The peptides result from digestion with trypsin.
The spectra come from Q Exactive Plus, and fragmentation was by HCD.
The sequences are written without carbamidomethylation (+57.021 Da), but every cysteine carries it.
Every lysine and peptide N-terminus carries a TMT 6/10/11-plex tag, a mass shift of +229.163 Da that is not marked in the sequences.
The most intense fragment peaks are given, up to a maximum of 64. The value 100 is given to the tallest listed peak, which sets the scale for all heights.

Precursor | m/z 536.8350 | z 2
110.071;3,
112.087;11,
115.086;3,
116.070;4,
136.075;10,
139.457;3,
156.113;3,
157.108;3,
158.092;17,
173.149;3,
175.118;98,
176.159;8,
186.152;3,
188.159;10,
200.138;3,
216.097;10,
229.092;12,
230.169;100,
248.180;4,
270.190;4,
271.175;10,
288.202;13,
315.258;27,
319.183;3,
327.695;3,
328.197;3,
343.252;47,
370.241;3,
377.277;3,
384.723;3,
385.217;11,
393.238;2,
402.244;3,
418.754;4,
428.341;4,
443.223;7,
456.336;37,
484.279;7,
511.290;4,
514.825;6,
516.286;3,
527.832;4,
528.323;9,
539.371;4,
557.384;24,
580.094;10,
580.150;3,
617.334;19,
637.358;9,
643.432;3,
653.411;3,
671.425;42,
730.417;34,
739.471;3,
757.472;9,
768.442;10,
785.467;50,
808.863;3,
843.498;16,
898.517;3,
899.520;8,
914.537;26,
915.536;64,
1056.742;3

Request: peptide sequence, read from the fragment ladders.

A neutral mass of 1071.655 Da follows from the precursor at m/z 536.8350 with charge 2+.

Here is the y series, read from the C-terminus and starting from water plus a proton (19.018):
y1 175.118: +156.100 = R
y2 288.202: +113.084 = L/I
y3 402.244: +114.042 = N
y4 516.286: +114.042 = N
y5 617.334: +101.048 = T
y6 730.417: +113.083 = L/I
Intact peptide (MH+) less the final y ion: 342.25 = L/I with the terminal +229.16

With a proton (1.007) as the starting point, the b ladder from the N-terminus reads:
b1 343.252: +342.245 = L/I with the terminal +229.16
b2 456.336: +113.084 = L/I
b3 557.384: +101.048 = T
b4 671.425: +114.041 = N
b5 785.467: +114.042 = N
Subtracting water and the last b ion from MH+: 269.19 = a gap, perhaps L/I + R

Peptide: LLTNNIR | calculated mass: 1071.660 Da. Caveat: nothing in these steps tells L from I.

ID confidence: high, 98%
Marked peaks: {"y1": 175.118, "y2": 288.202, "y3": 402.244, "y4": 516.286, "y5": 617.334, "y6": 730.417, "b1": 343.252, "b2": 456.336, "b3": 557.384, "b4": 671.425, "b5": 785.467, "y1-H2O": 157.108, "y1-NH3": 158.092, "y2-H2O": 270.190, "y2-NH3": 271.175, "y3-NH3": 385.217, "b3-H2O": 539.371, "b4-H2O": 653.411, "b5-NH3": 768.442, "a1": 315.258, "a2": 428.341, "a4": 643.432, "a5": 757.472, "prec-H2O++": 527.832, "prec-NH3++": 528.323, "internal TN": 216.097, "internal NN": 229.092, "internal LTNN": 443.223, "immonium R-NH3": 112.087, "tag ion": 230.169}